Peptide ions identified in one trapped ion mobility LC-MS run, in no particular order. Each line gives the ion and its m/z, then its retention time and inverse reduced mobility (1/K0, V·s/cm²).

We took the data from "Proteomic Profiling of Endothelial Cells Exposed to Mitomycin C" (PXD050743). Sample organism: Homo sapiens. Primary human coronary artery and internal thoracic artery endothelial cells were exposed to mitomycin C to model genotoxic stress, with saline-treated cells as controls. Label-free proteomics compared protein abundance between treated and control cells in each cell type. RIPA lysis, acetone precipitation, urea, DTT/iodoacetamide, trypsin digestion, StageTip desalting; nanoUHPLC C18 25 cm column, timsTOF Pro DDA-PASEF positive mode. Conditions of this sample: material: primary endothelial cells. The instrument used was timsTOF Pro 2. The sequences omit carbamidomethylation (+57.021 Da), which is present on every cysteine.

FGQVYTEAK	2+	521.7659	14.2	0.832
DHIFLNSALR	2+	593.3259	28.7	0.882
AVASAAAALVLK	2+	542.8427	36.0	0.926
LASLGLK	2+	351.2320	20.8	0.710
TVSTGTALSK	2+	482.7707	9.7	0.800
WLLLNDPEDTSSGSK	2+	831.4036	43.4	1.035
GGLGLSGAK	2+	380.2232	13.0	0.745
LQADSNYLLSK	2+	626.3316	24.2	0.928
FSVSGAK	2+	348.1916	10.4	0.688
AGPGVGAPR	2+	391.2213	8.3	0.735
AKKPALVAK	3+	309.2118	6.2	0.687
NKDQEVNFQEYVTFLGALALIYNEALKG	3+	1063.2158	64.1	1.080
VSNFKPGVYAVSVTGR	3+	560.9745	27.9	0.799
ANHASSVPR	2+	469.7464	5.4	0.792
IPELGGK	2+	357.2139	13.3	0.703
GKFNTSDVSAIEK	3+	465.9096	16.6	0.724
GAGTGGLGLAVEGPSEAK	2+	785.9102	27.9	1.010
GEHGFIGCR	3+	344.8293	10.5	0.666